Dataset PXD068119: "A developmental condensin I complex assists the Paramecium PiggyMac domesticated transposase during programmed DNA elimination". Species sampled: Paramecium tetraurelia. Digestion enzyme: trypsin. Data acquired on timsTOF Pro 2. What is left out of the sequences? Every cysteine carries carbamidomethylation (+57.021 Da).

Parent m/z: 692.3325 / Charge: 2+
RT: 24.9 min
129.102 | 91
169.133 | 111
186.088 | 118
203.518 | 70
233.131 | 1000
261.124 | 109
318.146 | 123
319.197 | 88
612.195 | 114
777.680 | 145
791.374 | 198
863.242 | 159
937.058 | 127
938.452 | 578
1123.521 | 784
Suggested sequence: M(ox)IGQFSQQETAK
ID confidence: good, 90%
Precursor mass error: +0.3 ppm; Explained intensity: 81%; Bonds covered: 5 of 11; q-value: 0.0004; Observed mass: 1382.650 Da; Order taken from the database: M1-I2, S6-E9, T10-K12
Explained peaks: 129.102 is y1-H2O; 186.088 is int. GQ; 233.131 is a2; 261.124 is b2; 318.146 is b3; 319.197 is y3; 791.374 is y7; 938.452 is y8; 1123.521 is y10